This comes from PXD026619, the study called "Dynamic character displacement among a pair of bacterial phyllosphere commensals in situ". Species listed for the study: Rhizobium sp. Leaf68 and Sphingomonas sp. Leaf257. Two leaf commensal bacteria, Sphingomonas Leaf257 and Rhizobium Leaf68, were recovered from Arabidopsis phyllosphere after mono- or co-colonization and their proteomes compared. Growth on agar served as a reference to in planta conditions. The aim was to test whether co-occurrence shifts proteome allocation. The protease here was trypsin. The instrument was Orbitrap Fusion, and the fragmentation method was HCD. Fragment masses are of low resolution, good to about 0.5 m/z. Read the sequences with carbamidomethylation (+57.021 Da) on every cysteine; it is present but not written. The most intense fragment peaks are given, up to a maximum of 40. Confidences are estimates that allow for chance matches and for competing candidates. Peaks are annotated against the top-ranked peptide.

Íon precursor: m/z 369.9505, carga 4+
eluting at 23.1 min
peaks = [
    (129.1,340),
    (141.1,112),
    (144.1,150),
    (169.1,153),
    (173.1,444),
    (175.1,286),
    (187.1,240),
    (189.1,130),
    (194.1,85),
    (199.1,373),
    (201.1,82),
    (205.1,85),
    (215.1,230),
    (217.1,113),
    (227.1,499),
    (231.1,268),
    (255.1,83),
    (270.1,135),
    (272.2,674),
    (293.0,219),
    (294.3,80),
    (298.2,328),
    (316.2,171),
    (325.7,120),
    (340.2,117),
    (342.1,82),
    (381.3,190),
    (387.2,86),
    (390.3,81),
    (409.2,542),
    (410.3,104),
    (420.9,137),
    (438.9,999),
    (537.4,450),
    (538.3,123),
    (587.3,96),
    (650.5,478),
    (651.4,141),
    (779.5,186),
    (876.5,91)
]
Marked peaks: 175.1: y1 +R; 272.2: y2 +P; 409.2: y3 +H; 205.1: y3 2+; 537.4: y4 +K; 650.5: y5 +I; 779.5: y6 +E; 390.3: y6 2+; 876.5: y7 +P; 438.9: y7 2+; 215.1: b2 +VD; 316.2: b3 +T; 255.1: y2-NH3; 381.3: y6-H2O 2+; 298.2: b3-H2O; 187.1: a2; 387.2: a4; 410.3: y3 M+1; 538.3: y4 M+1; 651.4: y5 M+1
Best hit: VDTVADPEIKHPR
ID confidence: 99%
Chemical formula: C64H105N19O21
Matched intensity: 60%
Bonds covered: 9 of 12
Protein match: Glutathione-dependent formaldehyde dehydrogenase (HKX05_19815, A0A7Y7QYK4)
Measured neutral mass: 1475.773 Da